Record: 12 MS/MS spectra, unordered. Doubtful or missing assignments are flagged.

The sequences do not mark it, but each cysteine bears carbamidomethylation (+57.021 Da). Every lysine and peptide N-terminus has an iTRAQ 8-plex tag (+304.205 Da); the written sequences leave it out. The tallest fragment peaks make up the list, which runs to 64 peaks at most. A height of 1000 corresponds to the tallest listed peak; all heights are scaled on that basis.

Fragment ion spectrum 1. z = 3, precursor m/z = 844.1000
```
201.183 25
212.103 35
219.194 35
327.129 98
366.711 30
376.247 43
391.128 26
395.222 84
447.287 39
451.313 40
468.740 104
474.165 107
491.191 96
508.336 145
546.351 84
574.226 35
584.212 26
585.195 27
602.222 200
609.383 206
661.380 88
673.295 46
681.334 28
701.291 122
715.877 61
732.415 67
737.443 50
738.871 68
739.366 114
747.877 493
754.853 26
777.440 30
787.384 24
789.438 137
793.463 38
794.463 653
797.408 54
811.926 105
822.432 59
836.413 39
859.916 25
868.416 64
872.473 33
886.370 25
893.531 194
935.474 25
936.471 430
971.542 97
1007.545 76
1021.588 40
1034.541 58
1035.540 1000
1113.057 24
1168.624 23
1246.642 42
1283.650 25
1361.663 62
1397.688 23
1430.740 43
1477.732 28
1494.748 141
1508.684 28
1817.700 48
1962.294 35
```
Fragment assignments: y1 +K 451.31, y2 +G 508.34, y3 +T 609.38, y4 +Q 737.44, y5 +G 794.46, y6 +V 893.53, y7 +Q 1021.59, y8 +M[Oxidation] 1168.62, y9 +D 1283.65, y10 +N 1397.69, y11 +P 1494.75, y11++ 747.88, y12++ +V 797.41, b1 +A 376.25, b2 +A 447.29, b3 +V 546.35, b4 +D 661.38, b5 +A 732.42, b6 +G 789.44, b7 +M[Oxidation] 936.47, b8 +V 1035.54, b10 +PN 1246.64, b11 +D 1361.66, b12 +M[Oxidation] 1508.68, y5-NH3 777.44, y11-CH4SO 1430.74, y11-NH3 1477.73, y11-CH4SO++ 715.88, y11-H2O++ 738.87, y11-NH3++ 739.37, b7-CH4SO 872.47, b8-CH4SO 971.54, a8 1007.55, prec-CH4SO+++ 822.43, int. PN 212.10, int. PND 327.13, int. DM[Oxidation]Q 391.13, int. PNDM[Oxidation] 474.17, int. PNDM[Oxidation]Q 602.22, int. PNDM[Oxidation]QV 701.29
Match: AAVDAGM[Oxidation]VPNDM[Oxidation]QVGQTGK isolated at M+1
Match confidence: 99%
Modifications: oxidation on M7 and oxidation on M12; Intensity explained: 83%; Order not fixed by the main ion series: none

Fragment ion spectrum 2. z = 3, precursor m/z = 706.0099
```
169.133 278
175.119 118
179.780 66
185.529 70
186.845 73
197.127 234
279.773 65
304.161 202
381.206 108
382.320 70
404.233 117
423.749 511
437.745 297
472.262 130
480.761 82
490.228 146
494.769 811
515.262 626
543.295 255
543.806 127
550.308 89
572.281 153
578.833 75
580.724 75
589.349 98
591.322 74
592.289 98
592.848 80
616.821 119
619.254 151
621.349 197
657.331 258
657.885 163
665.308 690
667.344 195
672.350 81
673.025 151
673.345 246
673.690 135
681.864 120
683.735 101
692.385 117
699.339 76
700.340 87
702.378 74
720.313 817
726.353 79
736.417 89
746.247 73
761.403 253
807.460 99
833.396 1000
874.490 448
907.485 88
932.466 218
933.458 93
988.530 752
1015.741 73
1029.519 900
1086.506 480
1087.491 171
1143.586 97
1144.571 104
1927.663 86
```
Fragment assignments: y1 +R 175.12, y2 +E 304.16, y4 +AD 490.23, y6 +TE 720.31, y7 +I 833.40, y8 +V 932.47, y9 +P 1029.52, y9++ 515.26, y10++ +N 572.28, b3 +SSA 550.31, b4 +A 621.35, b5 +A 692.39, b8 +S[Phospho]LN 1086.51, b6-H3PO4 761.40, b7-H3PO4 874.49, b8-H3PO4 988.53, prec-H3PO4+++ 673.03, int. PV-CO 169.13, int. PV 197.13, y8 iso1 933.46, b8 iso1 1087.49
Match: SSAAAS[Phospho]LNPVITEADER isolated at M+1
Match confidence: 99%
Modifications: phosphorylation on S6; Intensity explained: 53%; Order not fixed by the main ion series: S1-A3, S6-L7, T12-E13, A14-D15

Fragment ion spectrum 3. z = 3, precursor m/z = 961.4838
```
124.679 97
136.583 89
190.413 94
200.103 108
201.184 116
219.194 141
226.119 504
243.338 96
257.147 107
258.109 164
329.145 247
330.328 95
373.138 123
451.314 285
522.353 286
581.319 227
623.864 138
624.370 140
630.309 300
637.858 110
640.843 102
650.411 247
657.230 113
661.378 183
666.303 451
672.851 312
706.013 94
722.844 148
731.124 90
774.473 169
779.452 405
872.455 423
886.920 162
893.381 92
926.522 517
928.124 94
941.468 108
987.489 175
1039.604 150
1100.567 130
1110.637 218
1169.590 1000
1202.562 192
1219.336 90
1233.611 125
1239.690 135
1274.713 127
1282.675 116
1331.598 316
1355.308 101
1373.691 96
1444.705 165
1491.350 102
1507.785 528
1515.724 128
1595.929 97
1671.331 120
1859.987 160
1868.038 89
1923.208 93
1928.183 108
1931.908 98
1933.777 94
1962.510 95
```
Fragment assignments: y1 +K 451.31, y2 +A 522.35, y3 +Q 650.41, y4 +E 779.45, y5 +F 926.52, y6 +L 1039.60, y7 +A 1110.64, y8 +E 1239.69, b5 872.46, b8 +SDQ 1202.56, b9 +E 1331.60, b10 +I 1444.71, b11 +A 1515.72, b4-H3PO4 661.38, b5-H3PO4 774.47, b6-H2O 941.47, b9-H3PO4 1233.61, int. AQE 329.15, int. DQE 373.14
Match: STS[Phospho]VLSDQEIAQEALFEQAK
Match confidence: 60%
Other contenders: ST[Phospho]SVLSDQEIAQEALFEQAK, 20%; S[Phospho]TSVLSDQEIAQEALFEQAK, 15%
The peaks do not settle the modification site.

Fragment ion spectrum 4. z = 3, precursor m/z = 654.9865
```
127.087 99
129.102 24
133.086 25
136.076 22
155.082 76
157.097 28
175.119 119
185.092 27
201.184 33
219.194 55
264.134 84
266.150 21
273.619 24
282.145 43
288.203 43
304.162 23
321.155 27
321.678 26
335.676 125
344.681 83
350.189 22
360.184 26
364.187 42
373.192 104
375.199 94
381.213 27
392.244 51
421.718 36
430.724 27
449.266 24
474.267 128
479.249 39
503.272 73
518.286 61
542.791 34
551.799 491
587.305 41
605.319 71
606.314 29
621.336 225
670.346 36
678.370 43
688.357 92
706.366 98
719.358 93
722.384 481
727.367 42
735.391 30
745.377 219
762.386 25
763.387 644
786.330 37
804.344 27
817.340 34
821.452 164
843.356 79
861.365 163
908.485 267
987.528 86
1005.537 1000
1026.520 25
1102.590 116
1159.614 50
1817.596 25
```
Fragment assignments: y1 +R 175.12, y2 +E 304.16, y3 +A 375.20, y4 +V 474.27, y5 +F 621.34, y6 +T 722.38, y7 +V 821.45, y8 +S 908.49, y9 +P 1005.54, y9++ 503.27, y10 +P 1102.59, y10++ 551.80, y11 +G 1159.61, b1 +S 392.24, b2 +G 449.27, b5 +S[Phospho]ST 804.34, b6 +G 861.37, y9-H2O 987.53, y10-H2O++ 542.79, b3-H3PO4 518.29, b4-H3PO4 605.32, b5-H3PO4 706.37, b6-H3PO4 763.39, b6-H2O 843.36, int. GP-CO 127.09, int. GP 155.08, int. PS-CO 157.10, int. PS 185.09, int. PPS-H2O 264.13, int. PPS 282.15, int. PPSV 381.21, b4-H3PO4 iso1 606.31
Match: SGS[Phospho]STGPPSVTFVAER
Match confidence: 75%
Other contenders: SGSS[Phospho]TGPPSVTFVAER, 20%
The peaks do not settle the modification site.

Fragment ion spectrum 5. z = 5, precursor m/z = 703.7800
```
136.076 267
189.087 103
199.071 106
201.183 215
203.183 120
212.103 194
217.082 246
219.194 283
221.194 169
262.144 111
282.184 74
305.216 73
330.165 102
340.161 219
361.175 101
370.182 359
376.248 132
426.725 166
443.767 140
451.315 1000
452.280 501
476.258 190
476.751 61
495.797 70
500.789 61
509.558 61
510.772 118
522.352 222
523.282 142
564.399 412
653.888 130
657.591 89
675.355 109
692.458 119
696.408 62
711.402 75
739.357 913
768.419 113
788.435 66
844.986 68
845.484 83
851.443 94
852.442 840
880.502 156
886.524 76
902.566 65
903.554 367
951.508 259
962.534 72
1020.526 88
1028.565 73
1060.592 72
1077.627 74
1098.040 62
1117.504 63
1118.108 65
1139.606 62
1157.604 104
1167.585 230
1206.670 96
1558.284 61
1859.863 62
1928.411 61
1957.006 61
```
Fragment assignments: y1 +K 451.32, y2 +L 564.40, y3 +Q 692.46, y5 +PN 903.55, y5++ 452.28, y6++ +S 495.80, y7 +S 1077.63, y8 +E 1206.67, b1 +A 376.25, b2 +M[Oxidation] 523.28, b4 +TD 739.36, b5 +L 852.44, b6 +V 951.51, b8 +SE 1167.59, y5-NH3 886.52, y5-NH3++ 443.77, y7-NH3 1060.59, b4-CH4SO 675.36, b5-CH4SO 788.44, b7-H2O 1020.53, int. TD-CO 189.09, int. TD-H2O 199.07, int. PN 212.10, int. TD 217.08, int. TDL 330.17, int. PNQ 340.16, int. YDK 711.40, int. GYDK 768.42, immonium Y 136.08, cleaved tag 305.22
Match: AM[Oxidation]TDLVSELGYDKFLESSPNQLK isolated at M+1
Match confidence: 99%
Modifications: oxidation on M2; Intensity explained: 65%; Order not fixed by the main ion series: T3-D4, S7-E8, L9-L15, P19-N20

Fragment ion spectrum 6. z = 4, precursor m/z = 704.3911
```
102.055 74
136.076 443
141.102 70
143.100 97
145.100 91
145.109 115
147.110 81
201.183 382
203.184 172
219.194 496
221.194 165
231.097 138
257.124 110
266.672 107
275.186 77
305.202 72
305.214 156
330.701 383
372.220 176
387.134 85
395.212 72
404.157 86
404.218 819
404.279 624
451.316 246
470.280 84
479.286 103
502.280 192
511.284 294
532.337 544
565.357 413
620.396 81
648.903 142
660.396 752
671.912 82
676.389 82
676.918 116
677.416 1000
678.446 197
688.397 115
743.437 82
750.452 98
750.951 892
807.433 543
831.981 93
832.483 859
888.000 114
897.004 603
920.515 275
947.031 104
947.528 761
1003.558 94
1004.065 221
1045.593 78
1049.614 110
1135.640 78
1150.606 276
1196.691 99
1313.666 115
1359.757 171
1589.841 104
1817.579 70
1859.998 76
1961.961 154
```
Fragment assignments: y1 +K 451.32, y2 +N 565.36, y3 +L 678.45, y5++ +KE 620.40, y6++ +G 648.90, y7++ +G 677.42, y8++ +F 750.95, y9++ +Y 832.48, y10++ +E 897.00, y11++ +T 947.53, b1 +V 404.28, b2 +Q 532.34, b3 +Q 660.40, b4 +M[Oxidation] 807.43, b5 +L 920.52, b7 +TE 1150.61, b8 +Y 1313.67, y10-H2O++ 888.00, b4-CH4SO 743.44, b6-H2O 1003.56, int. TE 231.10, int. QQ 257.12, int. QQM[Oxidation] 404.16, int. GGKE 676.39, immonium E 102.06, immonium Y 136.08, cleaved tag 305.21
Match: VQQM[Oxidation]LTEYFGGKELNK isolated at M+1
Match confidence: 99%
Modifications: oxidation on M4; Intensity explained: 62%; Order not fixed by the main ion series: K12-E13

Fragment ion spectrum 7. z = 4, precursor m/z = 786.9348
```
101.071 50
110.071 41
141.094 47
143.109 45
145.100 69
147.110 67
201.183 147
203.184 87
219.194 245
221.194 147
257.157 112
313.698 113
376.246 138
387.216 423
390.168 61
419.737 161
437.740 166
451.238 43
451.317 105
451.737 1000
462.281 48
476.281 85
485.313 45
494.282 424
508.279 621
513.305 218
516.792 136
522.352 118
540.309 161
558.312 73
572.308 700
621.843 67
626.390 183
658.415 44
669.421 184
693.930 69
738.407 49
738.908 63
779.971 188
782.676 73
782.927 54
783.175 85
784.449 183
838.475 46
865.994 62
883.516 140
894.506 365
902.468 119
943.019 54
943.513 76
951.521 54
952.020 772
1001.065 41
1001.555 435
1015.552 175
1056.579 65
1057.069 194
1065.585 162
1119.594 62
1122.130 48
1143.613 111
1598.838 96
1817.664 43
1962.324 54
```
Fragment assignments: y1 +K 451.32, y2 +A 522.35, y3 +F 669.42, y4 +D 784.45, y5 +V 883.52, y6++ +K 658.42, y7++ +A 693.93, y9++ +TA 779.97, y11++ +GD 865.99, y12++ +G 894.51, y13++ +N[Deamidated] 952.02, y14++ +V 1001.56, y15++ +Q 1065.59, y16++ +I 1122.13, b1 +A 376.25, b2 +H 513.31, b2++ 257.16, b3 +I 626.39, b3++ 313.70, b4++ +M[Oxidation] 387.22, b5 +E 902.47, b5++ 451.74, b6 +I 1015.55, b6++ 508.28, b7 +Q 1143.61, b7++ 572.31, b8++ +V 621.84, y13-H2O++ 943.02, y13-NH3++ 943.51, y15-H2O++ 1056.58, y15-NH3++ 1057.07, b5-CH4SO 838.48, a2 485.31, prec-NH3++++ 782.68, int. IM[Oxidation]E 390.17, immonium Q 101.07, immonium H 110.07, prec-NH3++++ iso1 782.93, prec-NH3++++ iso2 783.18
Match: AHIM[Oxidation]EIQVN[Deamidated]GGDTAAKVDFAK
Match confidence: 75%
Other contenders: AHIM[Oxidation]EIQVNGGDTAAKVDFAK isolated at M+1, 15%
The 1 Da shift has two readings: isotope or deamidation.

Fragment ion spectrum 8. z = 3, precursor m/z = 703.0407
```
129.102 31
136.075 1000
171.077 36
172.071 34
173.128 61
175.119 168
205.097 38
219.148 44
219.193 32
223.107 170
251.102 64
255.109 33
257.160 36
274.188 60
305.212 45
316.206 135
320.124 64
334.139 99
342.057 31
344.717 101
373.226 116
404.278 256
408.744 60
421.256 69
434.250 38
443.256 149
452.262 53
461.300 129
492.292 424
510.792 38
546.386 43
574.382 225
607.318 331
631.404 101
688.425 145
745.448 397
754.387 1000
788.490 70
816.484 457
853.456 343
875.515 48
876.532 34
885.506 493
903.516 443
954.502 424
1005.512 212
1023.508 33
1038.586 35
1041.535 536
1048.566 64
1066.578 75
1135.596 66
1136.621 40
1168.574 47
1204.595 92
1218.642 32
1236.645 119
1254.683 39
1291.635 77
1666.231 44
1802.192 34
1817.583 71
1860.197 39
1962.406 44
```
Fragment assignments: y1 +R 175.12, y2 +V 274.19, y3 +F 421.26, y4 +A 492.29, y5 +D 607.32, y6 +F 754.39, y7 +V 853.46, y8 +T 954.50, y9 +S 1041.54, y10 +Y 1204.60, y11 +S 1291.64, b1 +V 404.28, b2 +G 461.30, b3 +L 574.38, b4 +G 631.40, b5 +G 688.43, b6 +G 745.45, b7 +A 816.48, b8 +S 903.52, b9 +Y 1066.58, y2-NH3 257.16, b8-H2O 885.51, b9-H2O 1048.57, b10-H2O 1135.60, b11-H2O 1236.65, a3 546.39, a7 788.49, a8 875.52, a9 1038.59, int. GGG 172.07, int. SY-CO 223.11, int. SY 251.10, int. FDA 334.14, immonium Y 136.08, cleaved tag 305.21, a8 iso1 876.53
Match: VGLGGGASYSTVFDAFVR
Match confidence: 99%
Modifications: only the fixed ones; Intensity explained: 83%; Order not fixed by the main ion series: none

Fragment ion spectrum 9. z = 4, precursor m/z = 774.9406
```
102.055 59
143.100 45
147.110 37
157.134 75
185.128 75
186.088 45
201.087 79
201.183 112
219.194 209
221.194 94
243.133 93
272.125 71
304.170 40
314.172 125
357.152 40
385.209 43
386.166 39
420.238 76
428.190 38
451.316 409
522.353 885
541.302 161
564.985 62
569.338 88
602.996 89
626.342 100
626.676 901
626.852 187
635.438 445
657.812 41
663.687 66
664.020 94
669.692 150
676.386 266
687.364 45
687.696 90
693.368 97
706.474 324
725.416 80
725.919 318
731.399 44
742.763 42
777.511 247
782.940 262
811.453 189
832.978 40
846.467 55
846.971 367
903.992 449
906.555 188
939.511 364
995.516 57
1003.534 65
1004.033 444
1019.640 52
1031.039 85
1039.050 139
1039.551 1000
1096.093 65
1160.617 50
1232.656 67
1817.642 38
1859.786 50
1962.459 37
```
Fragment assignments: y1 +K 451.32, y2 +A 522.35, y3 +I 635.44, y4 +A 706.47, y5 +A 777.51, y6 +E 906.56, y7 +I 1019.64, b1 +N[Deamidated] 420.24, b5++ 569.34, b6++ +D 626.85, b7++ +V 676.39, b8++ +V 725.92, b9++ +N 782.94, b10++ +G 811.45, b11++ +A 846.97, b12++ +N 903.99, b13++ +A 939.51, b14++ +E 1004.03, b15++ +A 1039.55, b16++ +I 1096.09, b17++ +E 1160.62, b14-NH3++ 995.52, b15-NH3++ 1031.04, int. AI-CO 157.13, int. AI 185.13, int. AN 186.09, int. AE 201.09, int. IE 243.13, int. AEA 272.13, int. VDV 314.17, int. NGAN 357.15, int. AEAI 385.21, int. ANAE 386.17, immonium E 102.06
Match: N[Deamidated]GEKVDVVNGANAEAIEAAIAK
Match confidence: 90%
Modifications: deamidation on N1; Intensity explained: 71%; Order not fixed by the main ion series: G2-V5

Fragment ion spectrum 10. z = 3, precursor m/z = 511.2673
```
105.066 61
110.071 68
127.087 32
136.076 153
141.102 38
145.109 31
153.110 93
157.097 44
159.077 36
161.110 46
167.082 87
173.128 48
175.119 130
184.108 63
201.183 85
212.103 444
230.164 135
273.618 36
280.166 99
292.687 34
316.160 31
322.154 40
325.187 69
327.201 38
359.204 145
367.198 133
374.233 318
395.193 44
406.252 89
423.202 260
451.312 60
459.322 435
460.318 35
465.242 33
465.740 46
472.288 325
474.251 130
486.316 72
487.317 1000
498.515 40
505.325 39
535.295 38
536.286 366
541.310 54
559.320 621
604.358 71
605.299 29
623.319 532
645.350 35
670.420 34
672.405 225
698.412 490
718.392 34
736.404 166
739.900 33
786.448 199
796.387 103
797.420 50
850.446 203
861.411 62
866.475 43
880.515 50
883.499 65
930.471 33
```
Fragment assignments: y1 +R 175.12, y2 +M[Oxidation] 322.15, y3 +T 423.20, y3++ 212.10, b1 +C 465.24, b2 +A 536.29, y3-CH4SO 359.20, y4-CH4SO 472.29, immonium H 110.07
Match: CALPP[Oxidation]HLTM[Oxidation]R
Match confidence: 45%
Other contenders: CALP[Oxidation]PHLTM[Oxidation]R, 45%
The peaks do not settle the modification site.

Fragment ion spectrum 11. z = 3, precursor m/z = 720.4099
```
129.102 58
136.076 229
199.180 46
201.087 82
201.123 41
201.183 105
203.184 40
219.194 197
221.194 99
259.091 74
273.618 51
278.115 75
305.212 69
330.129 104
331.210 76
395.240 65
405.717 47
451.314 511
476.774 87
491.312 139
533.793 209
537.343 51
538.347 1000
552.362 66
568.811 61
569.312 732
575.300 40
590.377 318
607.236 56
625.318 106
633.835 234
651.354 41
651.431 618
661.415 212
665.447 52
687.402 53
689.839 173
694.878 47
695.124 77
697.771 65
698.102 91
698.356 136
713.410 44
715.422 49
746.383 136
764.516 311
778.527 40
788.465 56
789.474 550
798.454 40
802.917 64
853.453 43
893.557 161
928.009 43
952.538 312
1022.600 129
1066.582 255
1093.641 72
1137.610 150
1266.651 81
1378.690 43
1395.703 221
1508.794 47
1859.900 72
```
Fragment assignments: y1 +K 451.31, y2 +S 538.35, y3 +L 651.43, y4 +L 764.52, y5 +E 893.56, y6 +E 1022.60, y7 +A 1093.64, b2 +SV 491.31, b3 +V 590.38, b4 +A 661.42, b5 +Q 789.47, b6 +Y 952.54, b7 +N 1066.58, b8 +A 1137.61, b9 +E 1266.65, b10 +E 1395.70, b11 +L 1508.79, b10-NH3 1378.69, int. AE 201.09, int. LS 201.12, int. EE 259.09, int. YN 278.12, int. AEE 330.13, immonium Y 136.08, cleaved tag 305.21
Match: SVVAQYNAEELLSK
Match confidence: 99%
Modifications: only the fixed ones; Intensity explained: 61%; Order not fixed by the main ion series: S1-V2

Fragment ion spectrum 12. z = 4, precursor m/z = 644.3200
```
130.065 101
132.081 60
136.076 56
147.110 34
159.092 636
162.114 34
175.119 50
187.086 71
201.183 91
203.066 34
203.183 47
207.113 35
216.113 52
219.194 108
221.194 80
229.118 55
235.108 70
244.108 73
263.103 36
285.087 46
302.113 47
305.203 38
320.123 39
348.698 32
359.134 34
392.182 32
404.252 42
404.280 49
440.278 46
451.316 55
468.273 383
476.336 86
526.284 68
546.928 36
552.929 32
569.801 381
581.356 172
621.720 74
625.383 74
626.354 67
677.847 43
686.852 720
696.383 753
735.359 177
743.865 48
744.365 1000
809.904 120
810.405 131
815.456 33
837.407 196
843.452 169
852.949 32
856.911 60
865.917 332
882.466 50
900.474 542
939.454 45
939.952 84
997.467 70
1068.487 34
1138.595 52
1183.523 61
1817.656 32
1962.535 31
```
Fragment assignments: y1 +R 175.12, y4++ +EKA 404.25, y6++ +DE 526.28, y7 +S 1138.60, y7++ 569.80, y9++ +SF 686.85, y10++ +D 744.37, y11++ +W 837.41, y12++ +G 865.92, y13++ +F 939.45, b1 +Y 468.27, b2 +I 581.36, b3 +D 696.38, b4 +F 843.45, b5 +G 900.47, y9-H2O++ 677.85, y10-H2O++ 735.36, y12-H2O++ 856.91, b5-H2O 882.47, a1 440.28, a4 815.46, int. DS 203.07, int. SF-CO 207.11, int. GW-CO 216.11, int. ID 229.12, int. SF 235.11, int. GW 244.11, int. DF 263.10, int. WD 302.11, int. DFG 320.12, int. GWD 359.13, immonium Y 136.08, immonium W 159.09, y13++ iso1 939.95
Match: YIDFGWDSFSDEEKAR isolated at M+1
Match confidence: 99%
Modifications: only the fixed ones; Intensity explained: 78%; Order not fixed by the main ion series: S8-F9, D11-E12, E13-A15

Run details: organism=Phaeodactylum tricornutum. Trypsin digestion, iTRAQ 8-plex labelling, fractionation, IMAC phosphopeptide enrichment for phospho runs, LC-MS/MS on LTQ Orbitrap Velos or Velos Pro. Instrument = LTQ Orbitrap Velos.